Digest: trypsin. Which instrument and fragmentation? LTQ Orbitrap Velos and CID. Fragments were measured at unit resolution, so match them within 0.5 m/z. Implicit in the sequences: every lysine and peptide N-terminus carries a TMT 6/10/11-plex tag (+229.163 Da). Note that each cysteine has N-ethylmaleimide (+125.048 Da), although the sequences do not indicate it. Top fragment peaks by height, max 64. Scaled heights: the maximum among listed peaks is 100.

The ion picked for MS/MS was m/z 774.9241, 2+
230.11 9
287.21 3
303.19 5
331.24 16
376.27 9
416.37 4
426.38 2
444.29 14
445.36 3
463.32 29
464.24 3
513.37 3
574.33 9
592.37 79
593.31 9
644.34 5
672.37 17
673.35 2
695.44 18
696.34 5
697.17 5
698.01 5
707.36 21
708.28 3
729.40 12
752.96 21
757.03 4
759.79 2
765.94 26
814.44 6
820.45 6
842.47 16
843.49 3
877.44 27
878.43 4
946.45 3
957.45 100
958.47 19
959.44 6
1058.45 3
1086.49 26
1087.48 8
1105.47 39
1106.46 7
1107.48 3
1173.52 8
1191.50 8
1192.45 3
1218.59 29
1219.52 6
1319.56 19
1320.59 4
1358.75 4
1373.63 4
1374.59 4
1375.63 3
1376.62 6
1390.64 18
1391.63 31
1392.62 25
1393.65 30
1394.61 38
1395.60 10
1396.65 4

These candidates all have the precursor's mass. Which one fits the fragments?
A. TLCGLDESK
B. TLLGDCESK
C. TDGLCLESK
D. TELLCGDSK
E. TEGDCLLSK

A

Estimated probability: 0.99
Explained peaks:
| m/z | ion |
|---|---|
| 303.19 | a1 |
| 331.24 | b1 |
| 376.27 | y1 |
| 416.37 | a2 |
| 426.38 | b2-H2O |
| 444.29 | b2 |
| 463.32 | y2 |
| 464.24 | y2 13C |
| 574.33 | y3-H2O |
| 592.37 | y3 |
| 593.31 | y3 13C |
| 644.34 | a3 |
| 672.37 | b3 |
| 673.35 | b3 13C |
| 707.36 | y4 |
| 708.28 | y4 13C |
| 729.40 | b4 |
| 765.94 | prec-H2O++ |
| 814.44 | a5 |
| 820.45 | y5 |
| 842.47 | b5 |
| 843.49 | b5 13C |
| 877.44 | y6 |
| 878.43 | y6 13C |
| 957.45 | b6 |
| 958.47 | b6 13C |
| 1058.45 | a7 |
| 1086.49 | b7 |
| 1105.47 | y7 |
| 1106.46 | y7 13C |
| 1173.52 | b8 |
| 1218.59 | y8 |
| 1219.52 | y8 13C |